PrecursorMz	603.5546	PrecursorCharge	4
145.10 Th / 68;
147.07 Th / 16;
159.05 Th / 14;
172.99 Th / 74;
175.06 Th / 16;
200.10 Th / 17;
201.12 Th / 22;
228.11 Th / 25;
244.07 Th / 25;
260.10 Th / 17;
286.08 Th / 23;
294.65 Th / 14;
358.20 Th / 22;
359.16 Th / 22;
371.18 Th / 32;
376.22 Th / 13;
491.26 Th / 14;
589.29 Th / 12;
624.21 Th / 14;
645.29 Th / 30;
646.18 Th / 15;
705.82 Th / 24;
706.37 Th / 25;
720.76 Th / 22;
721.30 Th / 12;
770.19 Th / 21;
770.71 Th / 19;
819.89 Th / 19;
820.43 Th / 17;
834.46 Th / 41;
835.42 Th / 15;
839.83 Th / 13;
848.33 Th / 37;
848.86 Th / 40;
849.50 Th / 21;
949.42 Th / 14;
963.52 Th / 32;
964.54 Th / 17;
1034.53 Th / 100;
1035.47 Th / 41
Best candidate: YKLVDNTDPHAWVVQGPGGETK
P(correct): 0.90
Modifications: none
Molecular formula: C108H163N29O34
Calculated monoisotopic mass: 2410.1917 Da
Precursor neutral mass: 2410.189 Da
Residues the ladder does not order: Y1-N6, P9-W12, G18-T21
Matched peaks:
145.10 Th / 68 = none;
147.07 Th / 16 = y(1);
159.05 Th / 14 = Imm-W;
172.99 Th / 74 = none;
175.06 Th / 16 = none;
200.10 Th / 17 = none;
201.12 Th / 22 = none;
228.11 Th / 25 = none;
244.07 Th / 25 = none;
260.10 Th / 17 = none;
286.08 Th / 23 = none;
294.65 Th / 14 = y(6)++;
358.20 Th / 22 = none;
359.16 Th / 22 = none;
371.18 Th / 32 = none;
376.22 Th / 13 = none;
491.26 Th / 14 = y(5);
589.29 Th / 12 = none;
624.21 Th / 14 = none;
645.29 Th / 30 = y(7);
646.18 Th / 15 = y(7) M+1;
705.82 Th / 24 = none;
706.37 Th / 25 = none;
720.76 Th / 22 = b(12)++;
721.30 Th / 12 = none;
770.19 Th / 21 = b(13)++;
770.71 Th / 19 = none;
819.89 Th / 19 = b(14)++;
820.43 Th / 17 = none;
834.46 Th / 41 = b(7);
835.42 Th / 15 = b(7) M+1;
839.83 Th / 13 = y(16)++;
848.33 Th / 37 = none;
848.86 Th / 40 = none;
849.50 Th / 21 = none;
949.42 Th / 14 = b(8);
963.52 Th / 32 = none;
964.54 Th / 17 = none;
1034.53 Th / 100 = none;
1035.47 Th / 41 = none

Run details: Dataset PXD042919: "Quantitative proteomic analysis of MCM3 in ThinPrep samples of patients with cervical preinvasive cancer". Sample source (organism): Homo sapiens. Sample conditions: material: cervical cytology cells (ThinPrep liquid-based sample); method: Orbitrap Fusion Lumos, DDA. The protease here was trypsin. Fragment masses are of low resolution, good to about 0.5 m/z.